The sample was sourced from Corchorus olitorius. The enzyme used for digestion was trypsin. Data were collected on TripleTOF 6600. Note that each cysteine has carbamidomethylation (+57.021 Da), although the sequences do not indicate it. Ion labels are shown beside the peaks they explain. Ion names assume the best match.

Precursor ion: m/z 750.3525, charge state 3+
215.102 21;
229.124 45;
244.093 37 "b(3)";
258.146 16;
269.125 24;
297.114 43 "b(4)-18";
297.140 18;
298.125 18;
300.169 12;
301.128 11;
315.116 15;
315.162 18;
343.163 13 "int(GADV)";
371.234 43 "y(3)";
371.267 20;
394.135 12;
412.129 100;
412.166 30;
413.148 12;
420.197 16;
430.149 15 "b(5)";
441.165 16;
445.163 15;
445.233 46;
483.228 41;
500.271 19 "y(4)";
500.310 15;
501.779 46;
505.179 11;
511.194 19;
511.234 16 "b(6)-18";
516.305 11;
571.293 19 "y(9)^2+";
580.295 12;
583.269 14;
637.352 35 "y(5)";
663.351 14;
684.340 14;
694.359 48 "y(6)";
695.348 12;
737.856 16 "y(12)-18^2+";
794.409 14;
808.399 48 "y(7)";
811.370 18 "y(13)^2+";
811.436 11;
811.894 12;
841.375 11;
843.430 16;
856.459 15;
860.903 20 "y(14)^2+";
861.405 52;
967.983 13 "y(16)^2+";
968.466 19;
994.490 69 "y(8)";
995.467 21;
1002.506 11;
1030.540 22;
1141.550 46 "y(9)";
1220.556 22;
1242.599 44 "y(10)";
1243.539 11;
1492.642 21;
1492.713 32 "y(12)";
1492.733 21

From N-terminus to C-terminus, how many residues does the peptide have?
Peptide length = 20 residues.

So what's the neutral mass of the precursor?
Result 2248.036 Da; calc: (m/z − 1.00728) × 3.

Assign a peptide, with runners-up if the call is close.
EGGADVVESYTFWNGHEPVR
Estimated probability: 99%